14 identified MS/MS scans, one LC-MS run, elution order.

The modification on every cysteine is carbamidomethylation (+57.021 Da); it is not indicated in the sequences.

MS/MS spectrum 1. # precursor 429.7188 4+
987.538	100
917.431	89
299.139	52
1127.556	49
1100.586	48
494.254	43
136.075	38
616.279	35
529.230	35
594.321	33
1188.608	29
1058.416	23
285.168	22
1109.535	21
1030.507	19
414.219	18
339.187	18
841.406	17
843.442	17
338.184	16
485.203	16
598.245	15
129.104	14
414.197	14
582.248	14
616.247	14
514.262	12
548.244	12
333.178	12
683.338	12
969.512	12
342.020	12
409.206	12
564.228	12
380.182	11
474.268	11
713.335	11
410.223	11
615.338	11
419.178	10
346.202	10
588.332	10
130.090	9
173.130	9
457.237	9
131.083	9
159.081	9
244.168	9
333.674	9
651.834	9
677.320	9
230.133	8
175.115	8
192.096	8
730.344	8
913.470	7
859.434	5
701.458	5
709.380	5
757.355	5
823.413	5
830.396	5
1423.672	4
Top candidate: RQEDSIDRIEQAQK
Probability correct: 99%
Also possible: none in contention
Calculated mass: 1714.8598 Da
Share of listed intensity explained: 31%
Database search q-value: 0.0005
Stretches of unproven order: R1-Q2, D7-E10, A12-K14
Assignments: {"b(2)+": 285.168, "y(3)+": 346.202, "y(4)-NH3+": 457.237, "y(4)+": 474.268, "internal DRIE": 514.262, "b(4)+": 529.230, "y(10)++": 594.321, "b(5)+": 616.279, "y(11)++": 651.834, "b(11)-NH3++": 677.320, "y(8)-H2O+": 969.512, "y(8)+": 987.538, "y(9)+": 1100.586, "b(12)-H2O+": 1423.672}

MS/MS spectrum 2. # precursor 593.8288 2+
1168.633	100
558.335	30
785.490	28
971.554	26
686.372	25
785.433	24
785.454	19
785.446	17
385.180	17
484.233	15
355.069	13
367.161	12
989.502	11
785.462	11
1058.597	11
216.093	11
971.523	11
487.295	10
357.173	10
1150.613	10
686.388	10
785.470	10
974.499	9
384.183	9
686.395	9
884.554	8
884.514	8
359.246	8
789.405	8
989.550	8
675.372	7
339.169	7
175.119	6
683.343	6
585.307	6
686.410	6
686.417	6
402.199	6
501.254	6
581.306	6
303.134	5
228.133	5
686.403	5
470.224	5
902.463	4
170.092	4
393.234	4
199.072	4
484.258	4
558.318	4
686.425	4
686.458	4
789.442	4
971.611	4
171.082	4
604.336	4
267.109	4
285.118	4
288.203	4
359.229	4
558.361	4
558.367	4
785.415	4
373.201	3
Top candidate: QSSVVQAQALR
Probability correct: 99%
Also possible: none in contention
Calculated mass: 1185.6466 Da
Share of listed intensity explained: 25%
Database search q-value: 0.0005
Stretches of unproven order: none
Assignments: {"y(1)+": 175.119, "b(2)-NH3+": 199.072, "b(3)-H2O+": 285.118, "y(2)+": 288.203, "b(3)+": 303.134, "y(3)+": 359.246, "b(4)-H2O+": 384.183, "y(7)++": 393.234, "b(4)+": 402.199, "b(5)-NH3+": 484.233, "y(4)+": 487.295, "y(5)+": 558.335, "b(7)-NH3+": 683.343, "y(6)+": 686.395, "y(7)+": 785.462, "y(9)+": 971.554, "y(10)+": 1058.597}

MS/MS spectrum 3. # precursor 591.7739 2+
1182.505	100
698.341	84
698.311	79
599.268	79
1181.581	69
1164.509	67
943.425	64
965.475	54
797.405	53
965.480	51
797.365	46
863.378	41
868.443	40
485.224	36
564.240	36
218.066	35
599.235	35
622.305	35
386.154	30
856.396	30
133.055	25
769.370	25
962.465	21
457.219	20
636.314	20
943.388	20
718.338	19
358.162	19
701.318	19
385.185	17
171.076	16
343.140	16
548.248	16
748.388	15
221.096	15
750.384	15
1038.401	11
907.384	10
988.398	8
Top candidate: CGPAVVTCYR
Probability correct: 99%
Also possible: none in contention
Calculated mass: 1181.5321 Da
Share of listed intensity explained: 26%
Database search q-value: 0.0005
Protein match: WD domain, G-beta repeat protein (X801_09639, A0A1S8WJE5)
Residues: 245-254
Stretches of unproven order: C1-G2, T7-R10
Assignments: {"b(2)+": 218.066, "b(4)+": 386.154, "b(5)+": 485.224, "y(4)+": 599.268, "y(5)+": 698.341, "y(6)+": 797.405, "y(7)+": 868.443}

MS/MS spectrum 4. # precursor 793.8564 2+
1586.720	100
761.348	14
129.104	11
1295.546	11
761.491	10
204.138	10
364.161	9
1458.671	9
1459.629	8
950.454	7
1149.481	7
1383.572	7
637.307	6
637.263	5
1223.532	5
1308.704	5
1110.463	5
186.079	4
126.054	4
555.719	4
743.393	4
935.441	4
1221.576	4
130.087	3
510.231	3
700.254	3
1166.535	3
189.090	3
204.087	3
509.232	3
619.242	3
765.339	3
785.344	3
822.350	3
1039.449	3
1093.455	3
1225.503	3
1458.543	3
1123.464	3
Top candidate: KYEQSWQCICGK
Probability correct: 99%
Also possible: none in contention
Calculated mass: 1585.7017 Da
Share of listed intensity explained: 24%
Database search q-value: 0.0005
Stretches of unproven order: K1-Y2, E3-W6, G11-K12
Assignments: {"y(1)-NH3+": 130.087, "y(2)+": 204.138, "y(3)+": 364.161, "y(6)+": 765.339, "prec-NH3++": 785.344, "b(7)+": 950.454, "b(8)-NH3+": 1093.455, "b(8)+": 1110.463, "y(9)-NH3+": 1149.481, "b(9)+": 1223.532, "y(10)+": 1295.546, "b(10)+": 1383.572}

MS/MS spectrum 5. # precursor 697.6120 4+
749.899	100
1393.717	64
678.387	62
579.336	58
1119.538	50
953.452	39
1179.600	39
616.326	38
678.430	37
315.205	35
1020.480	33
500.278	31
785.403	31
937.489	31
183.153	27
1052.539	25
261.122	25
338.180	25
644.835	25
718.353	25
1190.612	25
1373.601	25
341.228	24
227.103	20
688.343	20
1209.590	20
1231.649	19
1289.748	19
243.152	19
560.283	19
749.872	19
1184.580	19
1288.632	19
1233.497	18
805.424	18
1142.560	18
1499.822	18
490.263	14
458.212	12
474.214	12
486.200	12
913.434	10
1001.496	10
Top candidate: ATDFRPTSGSVVAPLGPPQYSESKPAK
Probability correct: 90%
Also possible: none in contention
Calculated mass: 2786.4239 Da
Share of listed intensity explained: 37%
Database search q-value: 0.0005
Stretches of unproven order: A1-P6, T7-S10, P14-L15, P17-K24, P25-K27
Assignments: {"y(3)+": 315.205, "b(9)-H2O++": 458.212, "y(14)+++": 500.278, "b(11)++": 560.283, "y(11)++": 616.326, "y(12)++": 644.835, "b(6)+": 688.343, "y(14)++": 749.899, "y(15)++": 785.403, "b(10)+": 1020.480, "b(11)+": 1119.538, "y(11)+": 1231.649, "y(12)+": 1288.632, "b(15)+": 1499.822}

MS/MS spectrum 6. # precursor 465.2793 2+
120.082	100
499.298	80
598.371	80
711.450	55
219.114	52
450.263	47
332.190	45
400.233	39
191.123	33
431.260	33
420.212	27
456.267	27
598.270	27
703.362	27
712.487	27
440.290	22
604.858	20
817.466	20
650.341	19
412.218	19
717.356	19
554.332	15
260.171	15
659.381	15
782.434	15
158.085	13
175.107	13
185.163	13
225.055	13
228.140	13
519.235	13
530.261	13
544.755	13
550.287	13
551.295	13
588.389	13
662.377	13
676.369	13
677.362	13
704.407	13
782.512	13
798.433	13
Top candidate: FAIVVQPR
Probability correct: 95%
Also possible: none in contention
Calculated mass: 928.5494 Da
Share of listed intensity explained: 42%
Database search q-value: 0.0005
Stretches of unproven order: F1-A2, Q6-R8
Assignments: {"Imm-F": 120.082, "b(2)+": 219.114, "y(3)+": 400.233, "b(4)+": 431.260, "internal IVVQ": 440.290, "y(4)+": 499.298, "y(5)+": 598.371, "y(6)+": 711.450}

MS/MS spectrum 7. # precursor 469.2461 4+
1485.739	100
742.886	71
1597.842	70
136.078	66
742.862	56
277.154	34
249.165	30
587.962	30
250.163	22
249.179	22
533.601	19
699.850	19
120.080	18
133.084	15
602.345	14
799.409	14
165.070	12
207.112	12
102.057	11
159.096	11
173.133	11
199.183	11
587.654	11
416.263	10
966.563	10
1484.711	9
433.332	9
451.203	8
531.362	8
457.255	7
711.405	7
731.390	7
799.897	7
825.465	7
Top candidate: IYLSFERPHEWQLR
Probability correct: 90%
Also possible: none in contention
Calculated mass: 1872.9635 Da
Share of listed intensity explained: 39%
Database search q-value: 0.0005
Protein match: C2 domain-containing protein (T265_03596, A0A074ZR69)
Residues: 1144-1157
Stretches of unproven order: I1-Y2, S4-H9, Q12-R14
Assignments: {"Imm-F": 120.080, "Imm-Y": 136.078, "b(2)+": 277.154, "y(3)+": 416.263, "y(4)+": 602.345, "y(5)+": 731.390, "y(11)++": 742.862, "y(12)++": 799.409, "y(11)+": 1484.711, "y(12)+": 1597.842}

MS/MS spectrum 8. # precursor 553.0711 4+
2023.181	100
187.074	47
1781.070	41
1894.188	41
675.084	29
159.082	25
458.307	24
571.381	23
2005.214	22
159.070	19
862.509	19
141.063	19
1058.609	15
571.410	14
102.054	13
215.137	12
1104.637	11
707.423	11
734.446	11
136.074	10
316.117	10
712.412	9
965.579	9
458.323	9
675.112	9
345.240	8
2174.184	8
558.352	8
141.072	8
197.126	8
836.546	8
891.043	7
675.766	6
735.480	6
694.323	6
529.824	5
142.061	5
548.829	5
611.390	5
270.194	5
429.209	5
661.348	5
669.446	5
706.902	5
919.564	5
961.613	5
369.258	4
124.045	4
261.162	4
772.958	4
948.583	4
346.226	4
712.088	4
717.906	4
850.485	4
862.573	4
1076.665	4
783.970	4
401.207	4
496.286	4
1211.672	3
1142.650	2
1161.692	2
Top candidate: GEEIVLRPEKPVQYIIIGR
Probability correct: 90%
Also possible: none in contention
Calculated mass: 2208.2630 Da
Share of listed intensity explained: 56%
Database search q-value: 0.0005
Protein match: Peptidase M60 domain-containing protein (X801_06948, A0A1S8WRW9)
Residues: 103-121
Stretches of unproven order: G1-E2, V5-K10, P11-V12, I16-R19
Assignments: {"Imm-E": 102.054, "Imm-Y": 136.074, "b(2)+": 187.074, "internal LR": 270.194, "b(3)+": 316.117, "internal VLR": 369.258, "y(4)+": 458.307, "internal LRPE": 496.286, "y(9)++": 529.824, "y(5)+": 571.381, "y(17)+++": 675.084, "y(6)+": 734.446, "y(7)+": 862.509, "y(15)++": 891.043, "y(15)+": 1781.070, "y(16)+": 1894.188, "y(17)-H2O+": 2005.214, "y(17)+": 2023.181}

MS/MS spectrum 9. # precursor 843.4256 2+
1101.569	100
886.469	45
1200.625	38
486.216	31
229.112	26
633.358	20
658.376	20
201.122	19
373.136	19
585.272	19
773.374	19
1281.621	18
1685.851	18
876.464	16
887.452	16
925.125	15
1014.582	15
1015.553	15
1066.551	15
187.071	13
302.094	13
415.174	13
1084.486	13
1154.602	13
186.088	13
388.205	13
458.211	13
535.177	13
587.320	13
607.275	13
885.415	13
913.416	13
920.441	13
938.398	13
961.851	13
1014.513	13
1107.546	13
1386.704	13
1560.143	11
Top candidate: DLADAVSQIDANNLAR
Probability correct: 90%
Also possible: none in contention
Calculated mass: 1684.8380 Da
Share of listed intensity explained: 44%
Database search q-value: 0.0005
Stretches of unproven order: D1-A3, N12-R16
Assignments: {"a(2)+": 201.122, "b(4)+": 415.174, "b(5)+": 486.216, "y(5)+": 587.320, "y(6)+": 658.376, "y(7)+": 773.374, "y(8)+": 886.469, "y(9)+": 1014.513, "y(10)+": 1101.569, "y(11)+": 1200.625, "y(13)+": 1386.704}

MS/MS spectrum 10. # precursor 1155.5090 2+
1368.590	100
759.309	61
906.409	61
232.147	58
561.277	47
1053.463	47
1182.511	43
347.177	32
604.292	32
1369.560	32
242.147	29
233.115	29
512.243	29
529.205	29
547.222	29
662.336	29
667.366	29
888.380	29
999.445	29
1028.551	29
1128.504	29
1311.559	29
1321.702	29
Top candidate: TTEQSFTFGEEFDETTIDGR
Probability correct: 90%
Also possible: none in contention
Calculated mass: 2308.9972 Da
Share of listed intensity explained: 44%
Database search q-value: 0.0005
Stretches of unproven order: T1-S5, F6-F8, D13-E14, T15-R20
Assignments: {"b(5)+": 547.222, "y(6)+": 662.336, "y(8)+": 906.409, "b(9)+": 999.445, "y(9)+": 1053.463, "b(10)+": 1128.504, "y(10)+": 1182.511, "y(11)+": 1311.559, "y(12)+": 1368.590}

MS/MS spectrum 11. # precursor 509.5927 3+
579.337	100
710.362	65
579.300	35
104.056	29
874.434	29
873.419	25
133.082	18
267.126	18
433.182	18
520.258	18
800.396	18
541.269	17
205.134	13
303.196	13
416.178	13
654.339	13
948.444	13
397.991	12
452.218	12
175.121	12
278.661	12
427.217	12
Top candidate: ASLDGPIYMYLQR
Probability correct: 90%
Also possible: none in contention
Calculated mass: 1525.7599 Da
Share of listed intensity explained: 28%
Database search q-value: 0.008
Protein match: Trematode PH-like domain-containing protein (T265_08367, A0A074Z9A9)
Residues: 277-289
Stretches of unproven order: A1-P6, Y10-Q12
Assignments: {"y(1)+": 175.121, "b(6)+": 541.269, "b(7)+": 654.339, "y(5)+": 710.362, "y(6)+": 873.419, "b(9)+": 948.444}

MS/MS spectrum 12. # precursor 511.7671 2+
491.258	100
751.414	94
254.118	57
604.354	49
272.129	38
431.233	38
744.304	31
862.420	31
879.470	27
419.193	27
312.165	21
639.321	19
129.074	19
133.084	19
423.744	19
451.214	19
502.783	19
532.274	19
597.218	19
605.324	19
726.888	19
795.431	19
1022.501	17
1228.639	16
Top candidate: [+42.0106]-TQFLGTWK
Probability correct: 99%
Also possible: none in contention
Calculated mass: 1021.5233 Da
Share of listed intensity explained: 60%
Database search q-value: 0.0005
Stretches of unproven order: G5-K8
Assignments: {"b(2)-H2O+": 254.118, "b(2)+": 272.129, "b(3)+": 419.193, "y(7)-H2O++": 431.233, "y(4)+": 491.258, "b(4)+": 532.274, "y(5)+": 604.354, "y(6)+": 751.414, "y(7)+": 879.470}

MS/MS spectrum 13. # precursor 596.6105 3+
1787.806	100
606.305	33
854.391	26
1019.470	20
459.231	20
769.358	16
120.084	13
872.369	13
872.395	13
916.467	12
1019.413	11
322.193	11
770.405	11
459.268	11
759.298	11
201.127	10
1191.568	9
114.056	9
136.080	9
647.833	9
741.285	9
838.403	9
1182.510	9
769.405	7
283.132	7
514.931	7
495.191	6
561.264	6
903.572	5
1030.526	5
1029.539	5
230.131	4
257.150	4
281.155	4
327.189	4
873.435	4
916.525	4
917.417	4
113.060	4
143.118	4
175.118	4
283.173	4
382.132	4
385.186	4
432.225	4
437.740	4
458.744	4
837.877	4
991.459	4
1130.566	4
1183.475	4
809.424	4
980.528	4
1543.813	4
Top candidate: [+42.0106]-ADEHYTLFYFHFR
Probability correct: 99%
Also possible: none in contention
Calculated mass: 1786.8104 Da
Share of listed intensity explained: 26%
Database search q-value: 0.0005
Stretches of unproven order: D2-H4
Assignments: {"b(1)+": 114.056, "Imm-F": 120.084, "y(1)+": 175.118, "y(3)++": 230.131, "y(2)+": 322.193, "y(5)++": 385.186, "b(4)+": 495.191, "y(4)+": 606.305, "b(6)-H2O+": 741.285, "b(6)+": 759.298, "y(12)++": 837.877, "b(7)+": 872.369, "y(7)+": 1029.539, "y(8)+": 1130.566, "b(9)+": 1182.510}

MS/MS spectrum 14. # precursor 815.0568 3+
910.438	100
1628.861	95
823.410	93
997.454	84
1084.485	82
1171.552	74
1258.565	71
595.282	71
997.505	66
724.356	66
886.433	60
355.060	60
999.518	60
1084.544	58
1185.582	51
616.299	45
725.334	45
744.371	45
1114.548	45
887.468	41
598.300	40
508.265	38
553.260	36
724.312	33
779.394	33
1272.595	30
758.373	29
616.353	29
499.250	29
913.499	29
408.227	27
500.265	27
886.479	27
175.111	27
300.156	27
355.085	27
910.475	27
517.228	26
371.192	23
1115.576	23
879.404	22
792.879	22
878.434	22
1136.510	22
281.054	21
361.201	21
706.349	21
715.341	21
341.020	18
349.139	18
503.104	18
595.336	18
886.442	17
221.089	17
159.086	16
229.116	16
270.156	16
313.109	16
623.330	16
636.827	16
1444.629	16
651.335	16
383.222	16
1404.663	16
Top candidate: LGSCVVQAALDASSSSSVESFWR
Probability correct: 99%
Also possible: none in contention
Calculated mass: 2442.1485 Da
Share of listed intensity explained: 38%
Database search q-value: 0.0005
Stretches of unproven order: L1-Q7, E19-S20, W22-R23
Assignments: {"internal ALD": 300.156, "y(2)+": 361.201, "internal AALD": 371.192, "y(8)++": 499.250, "y(3)+": 508.265, "b(6)-H2O+": 598.300, "y(5)+": 724.356, "b(7)+": 744.371, "y(6)+": 823.410, "b(9)+": 886.442, "y(7)+": 910.438, "b(10)+": 999.518, "y(9)+": 1084.485, "b(11)+": 1114.548, "y(10)+": 1171.552, "b(12)+": 1185.582, "y(11)+": 1258.565, "y(13)+": 1444.629}

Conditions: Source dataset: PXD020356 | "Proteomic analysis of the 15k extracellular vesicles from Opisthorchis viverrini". organism=Opisthorchis viverrini. The study characterises the proteome of the larger extracellular vesicles (microvesicles pelleting at 15,000 g) released by the liver fluke Opisthorchis viverrini. Vesicles were split into surface-exposed peptides, luminal cargo and membrane-associated proteins, and each fraction was analysed by LC-MS/MS. 15k EVs trypsin-shaved for surface peptides; sonicated to release cargo; pellet solubilised in Triton X-100/SDS for membrane proteins; SDS-PAGE in-gel digestion; Zip-Tip desalting; nanoLC C18 3-40% acetonitrile gradient; TripleTOF 6600 positive-mode IDA. Recorded for this sample: material: extracellular vesicles pelleting at 15,000 g (microvesicles); extract: EV cargo (luminal) proteins. Digestion enzyme: trypsin. The peptides were measured on TripleTOF 6600.